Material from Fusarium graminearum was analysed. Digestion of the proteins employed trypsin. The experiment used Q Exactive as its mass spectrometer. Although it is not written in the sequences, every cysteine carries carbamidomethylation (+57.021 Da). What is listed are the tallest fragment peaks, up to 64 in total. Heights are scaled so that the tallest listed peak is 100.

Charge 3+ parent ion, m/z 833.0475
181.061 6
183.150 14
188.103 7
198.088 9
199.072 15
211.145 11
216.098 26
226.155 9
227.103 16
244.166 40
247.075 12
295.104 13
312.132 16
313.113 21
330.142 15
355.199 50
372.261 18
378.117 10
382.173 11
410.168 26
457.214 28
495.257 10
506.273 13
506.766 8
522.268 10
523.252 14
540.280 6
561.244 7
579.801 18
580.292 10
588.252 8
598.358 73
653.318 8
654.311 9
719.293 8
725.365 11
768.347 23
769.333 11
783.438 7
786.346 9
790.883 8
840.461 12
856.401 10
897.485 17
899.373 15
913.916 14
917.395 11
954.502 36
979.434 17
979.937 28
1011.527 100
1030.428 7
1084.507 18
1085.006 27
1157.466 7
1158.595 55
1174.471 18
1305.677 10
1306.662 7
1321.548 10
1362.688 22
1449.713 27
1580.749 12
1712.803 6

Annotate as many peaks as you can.
244.166: y2
372.261: y3
598.358: y5
783.438: y7
840.461: y8
897.485: y9
954.502: y10
1011.527: y11
1158.595: y12
579.801: y12 2+
1362.688: y14
1449.713: y15
725.365: y15 2+
1580.749: y16
790.883: y16 2+
856.401: y17 2+
913.916: y18 2+
979.434: y19 2+
1084.507: y21 2+
216.098: b2
330.142: b3
540.280: b5
786.346: b7
917.395: b8
226.155: y2-H2O
355.199: y6-NH3 2+
198.088: b2-H2O
199.072: b2-NH3
312.132: b3-H2O
313.113: b3-NH3
410.168: b4-NH3
522.268: b5-H2O
523.252: b5-NH3
899.373: b8-H2O
1030.428: b9-H2O
1174.471: b11-H2O
1321.548: b12-H2O
188.103: a2
183.150: internal PL-CO
211.145: internal PL
227.103: internal PE
247.075: internal MD
378.117: internal MDM
457.214: internal PLMD
588.252: internal PLMDM
719.293: internal PLMDMM
979.937: y19 2+ isotope
1085.006: y21 2+ isotope

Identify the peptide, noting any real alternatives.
{"QSNPLMDMMSGFFGGGGGQPEKPK": 0.99}

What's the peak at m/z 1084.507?
That peak, m/z 1084.507, is y21 2+: the last 21 residues (PLMDMMSGFFGGGGGQPEKPK), charge 2+.

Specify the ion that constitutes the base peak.
Ion: y11. m/z: 1011.527. Corresponds to the last 11 residues (GGGGGQPEKPK), charge 1+.